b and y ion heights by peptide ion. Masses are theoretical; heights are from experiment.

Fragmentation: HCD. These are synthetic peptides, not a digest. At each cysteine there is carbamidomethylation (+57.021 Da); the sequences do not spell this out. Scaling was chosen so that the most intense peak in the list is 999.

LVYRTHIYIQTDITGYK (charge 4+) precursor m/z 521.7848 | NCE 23
mz 468.245 abund 999 = y4+ | mz 752.401 abund 749 = b12++ | mz 581.329 abund 569 = y5+ | mz 580.335 abund 460 = b9++ | mz 644.364 abund 440 = b10++ |
mz 523.793 abund 420 = b8++ | mz 367.198 abund 300 = y3+ | mz 696.356 abund 260 = y6+ | mz 797.404 abund 200 = y7+ | mz 147.113 abund 150 = y1+ |
mz 442.261 abund 150 = b7++ | mz 234.626 abund 120 = y4++ | mz 429.912 abund 100 = b10+++ | mz 694.888 abund 80 = b11++ | mz 883.515 abund 80 = b7+ |
mz 291.168 abund 70 = y5++ | mz 213.160 abund 60 = b2+ | mz 310.176 abund 50 = y2+ | mz 770.431 abund 50 = b6+ | mz 808.943 abund 50 = b13++ |
mz 573.314 abund 40 = b14+++ | mz 726.380 abund 40 = y12++ | mz 1159.662 abund 30 = b9+ | mz 385.719 abund 20 = b6++ | mz 399.206 abund 20 = y7++ |
mz 463.594 abund 20 = b11+++

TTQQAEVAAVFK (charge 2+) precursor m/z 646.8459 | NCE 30
mz 834.472 abund 999 = y8+ | mz 962.531 abund 659 = y9+ | mz 763.435 abund 539 = y7+ | mz 535.324 abund 490 = y5+ | mz 294.181 abund 440 = y2+ |
mz 634.392 abund 380 = y6+ | mz 203.103 abund 330 = b2+ | mz 1090.589 abund 280 = y10+ | mz 464.287 abund 260 = y4+ | mz 393.250 abund 200 = y3+ |
mz 147.113 abund 140 = y1+ | mz 459.220 abund 120 = b4+ | mz 545.798 abund 120 = y10++ | mz 331.161 abund 90 = b3+ | mz 530.257 abund 50 = b5+ |
mz 900.442 abund 40 = b9+ | mz 417.740 abund 30 = y8++ | mz 596.322 abund 30 = y11++ | mz 1191.637 abund 30 = y11+

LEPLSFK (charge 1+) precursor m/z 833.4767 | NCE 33
mz 591.350 abund 999 = y5+ | mz 381.213 abund 370 = y3+ | mz 243.134 abund 110 = b2+ | mz 294.181 abund 110 = y2+ | mz 147.113 abund 90 = y1+ |
mz 340.187 abund 60 = b3+ | mz 494.297 abund 60 = y4+ | mz 540.303 abund 40 = b5+ | mz 720.393 abund 40 = y6+ | mz 687.371 abund 20 = b6+

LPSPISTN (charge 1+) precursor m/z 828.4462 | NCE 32
mz 531.277 abund 999 = y5+ | mz 298.176 abund 619 = b3+ | mz 211.144 abund 509 = b2+ | mz 395.229 abund 470 = b4+ | mz 508.313 abund 350 = b5+ |
mz 715.362 abund 300 = y7+ | mz 321.140 abund 210 = y3+ | mz 618.309 abund 150 = y6+ | mz 133.061 abund 110 = y1+ | mz 595.345 abund 80 = b6+

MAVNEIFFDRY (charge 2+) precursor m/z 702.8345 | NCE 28
mz 747.346 abund 999 = y5+ | mz 1103.516 abund 689 = y8+ | mz 203.085 abund 669 = b2+ | mz 860.430 abund 579 = y6+ | mz 600.278 abund 320 = y4+ |
mz 989.473 abund 290 = y7+ | mz 1202.584 abund 250 = y9+ | mz 302.153 abund 200 = b3+ | mz 545.239 abund 180 = b5+ | mz 338.182 abund 120 = y2+ |
mz 453.209 abund 120 = y3+ | mz 1273.621 abund 100 = y10+ | mz 416.196 abund 70 = b4+ | mz 658.323 abund 60 = b6+ | mz 182.081 abund 30 = y1+ |
mz 601.796 abund 30 = y9++ | mz 612.298 abund 20 = b10++ | mz 805.391 abund 20 = b7+ | mz 552.261 abund 10 = y8++

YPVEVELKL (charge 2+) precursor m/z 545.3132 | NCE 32
mz 463.781 abund 999 = y8++ | mz 730.435 abund 569 = y6+ | mz 829.503 abund 519 = y7+ | mz 260.197 abund 430 = y2+ | mz 261.123 abund 340 = b2+ |
mz 717.345 abund 300 = b6+ | mz 926.556 abund 300 = y8+ | mz 373.281 abund 240 = y3+ | mz 489.234 abund 180 = b4+ | mz 601.392 abund 170 = y5+ |
mz 502.324 abund 140 = y4+ | mz 132.102 abund 130 = y1+ | mz 588.303 abund 90 = b5+ | mz 360.192 abund 70 = b3+ | mz 958.524 abund 30 = b8+

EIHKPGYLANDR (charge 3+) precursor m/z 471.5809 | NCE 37
mz 475.226 abund 999 = y4+ | mz 175.119 abund 460 = y1+ | mz 905.448 abund 440 = y8+ | mz 588.310 abund 340 = y5+ | mz 404.189 abund 300 = y3+ |
mz 290.146 abund 90 = y2+ | mz 808.395 abund 80 = y7+ | mz 380.193 abund 70 = b3+ | mz 517.275 abund 50 = y9++ | mz 751.373 abund 50 = y6+ |
mz 453.227 abund 40 = y8++ | mz 508.288 abund 20 = b4+ | mz 243.134 abund 10 = b2+ | mz 1033.542 abund 10 = y9+

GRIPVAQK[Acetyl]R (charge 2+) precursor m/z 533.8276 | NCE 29
mz 740.441 abund 999 = y6+ | mz 853.525 abund 430 = y7+ | mz 370.724 abund 400 = y6++ | mz 214.130 abund 360 = b2+ | mz 175.119 abund 270 = y1+ |
mz 892.536 abund 260 = b8+ | mz 722.431 abund 190 = b7+ | mz 327.214 abund 170 = b3+ | mz 544.320 abund 160 = y4+ | mz 594.372 abund 140 = b6+ |
mz 523.335 abund 130 = b5+ | mz 427.266 abund 90 = y7++ | mz 446.772 abund 40 = b8++ | mz 643.389 abund 40 = y5+ | mz 473.283 abund 30 = y3+

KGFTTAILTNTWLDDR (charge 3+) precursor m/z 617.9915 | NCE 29
mz 719.409 abund 999 = b7+ | mz 704.336 abund 779 = y5+ | mz 518.257 abund 759 = y4+ | mz 606.325 abund 629 = b6+ | mz 832.493 abund 569 = b8+ |
mz 290.146 abund 529 = y2+ | mz 405.173 abund 340 = y3+ | mz 805.384 abund 330 = y6+ | mz 919.427 abund 330 = y7+ | mz 1020.474 abund 240 = y8+ |
mz 175.119 abund 190 = y1+ | mz 933.540 abund 190 = b9+ | mz 574.819 abund 140 = b11++ | mz 1047.583 abund 140 = b10+ | mz 1148.631 abund 130 = b11+ |
mz 467.274 abund 80 = b9++ | mz 403.196 abund 60 = y6++ | mz 1133.559 abund 60 = y9+ | mz 352.672 abund 30 = y5++ | mz 416.750 abund 30 = b8++ |
mz 535.287 abund 30 = b5+ | mz 434.240 abund 20 = b4+ | mz 659.344 abund 20 = y11++ | mz 724.401 abund 20 = b13++

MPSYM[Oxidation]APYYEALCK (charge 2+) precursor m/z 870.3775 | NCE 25
mz 804.857 abund 999 = y13++ | mz 1043.487 abund 829 = y8+ | mz 1114.524 abund 430 = y9+ | mz 697.268 abund 350 = b6+ | mz 307.143 abund 310 = y2+ |
mz 1261.559 abund 260 = y10+ | mz 626.231 abund 250 = b5+ | mz 491.265 abund 160 = y4+ | mz 316.133 abund 130 = b3+ | mz 1511.655 abund 130 = y12+ |
mz 229.101 abund 110 = b2+ | mz 420.228 abund 100 = y3+ | mz 479.196 abund 90 = b4+ | mz 620.307 abund 90 = y5+ | mz 756.331 abund 80 = y12++ |
mz 1424.622 abund 80 = y11+ | mz 147.113 abund 70 = y1+ | mz 1320.527 abund 70 = b11+ | mz 712.815 abund 60 = y11++ | mz 783.371 abund 60 = y6+ |
mz 1433.612 abund 60 = b12+ | mz 957.384 abund 50 = b8+ | mz 1249.490 abund 50 = b10+ | mz 946.434 abund 40 = y7+ | mz 631.283 abund 20 = y10++ |
mz 1120.448 abund 20 = b9+ | mz 522.247 abund 10 = y8++

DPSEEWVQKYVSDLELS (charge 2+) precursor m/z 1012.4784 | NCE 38
mz 558.204 abund 999 = b5+ | mz 744.284 abund 999 = b6+ | mz 843.352 abund 789 = b7+ | mz 213.087 abund 519 = b2+ | mz 429.162 abund 420 = b4+ |
mz 300.119 abund 410 = b3+ | mz 219.134 abund 310 = y2+ | mz 971.411 abund 290 = b8+ | mz 631.788 abund 210 = b10++ | mz 1099.505 abund 140 = b9+ |
mz 550.256 abund 130 = b9++ | mz 106.050 abund 110 = y1+